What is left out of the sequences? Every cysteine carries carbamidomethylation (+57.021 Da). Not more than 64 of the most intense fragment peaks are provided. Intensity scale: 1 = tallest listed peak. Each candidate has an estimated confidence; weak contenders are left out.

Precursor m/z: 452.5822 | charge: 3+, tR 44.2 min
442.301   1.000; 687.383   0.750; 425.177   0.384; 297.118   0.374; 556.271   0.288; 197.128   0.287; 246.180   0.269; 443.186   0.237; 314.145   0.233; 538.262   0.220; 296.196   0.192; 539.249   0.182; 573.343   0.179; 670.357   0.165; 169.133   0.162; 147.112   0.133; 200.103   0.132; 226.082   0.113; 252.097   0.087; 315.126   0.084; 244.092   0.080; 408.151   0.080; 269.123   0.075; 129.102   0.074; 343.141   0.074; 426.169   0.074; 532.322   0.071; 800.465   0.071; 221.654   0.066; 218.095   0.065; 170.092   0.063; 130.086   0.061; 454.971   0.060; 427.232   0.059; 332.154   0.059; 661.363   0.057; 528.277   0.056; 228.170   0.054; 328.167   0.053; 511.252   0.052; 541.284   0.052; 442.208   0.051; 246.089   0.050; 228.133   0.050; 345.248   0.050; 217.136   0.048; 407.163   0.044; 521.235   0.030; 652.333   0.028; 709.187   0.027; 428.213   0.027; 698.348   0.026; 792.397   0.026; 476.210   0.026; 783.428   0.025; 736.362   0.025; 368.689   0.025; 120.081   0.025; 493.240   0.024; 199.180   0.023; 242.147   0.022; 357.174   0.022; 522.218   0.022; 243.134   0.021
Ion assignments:
y1 147.112
y2 246.180
y3 345.248
y4 442.301
y4 2+ 221.654
y5 573.343
y6 687.383
y7 800.465
b2 244.092
b3 315.126
b4 443.186
b5 556.271
y1-H2O 129.102
y1-NH3 130.086
y2-H2O 228.170
y6-NH3 670.357
b2-H2O 226.082
b3-H2O 297.118
b4-H2O 425.177
b5-H2O 538.262
b5-NH3 539.249
b6-NH3 652.333
a5 528.277
internal-PV-CO 169.133
internal-PV 197.128
internal-AQ 200.103
internal-NM-CO 218.095
internal-LN 228.133
internal-QL 242.147
internal-NM 246.089
internal-PVV 296.196
internal-NAQ 314.145
internal-MPV 328.167
internal-NMP 343.141
internal-NAQL 427.232
internal-NMPV 442.208
Sequences that fit:
* ENAQLLNMPVVK: firm, 99%
PTMs: none
Chemical formula: C59H102N16O18S
Precursor error: -2.3 ppm
Matched intensity: 84%
Observed mass: 1354.725 Da

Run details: Taxonomy: Homo sapiens. The proteins were cleaved with trypsin. Fragmented using HCD.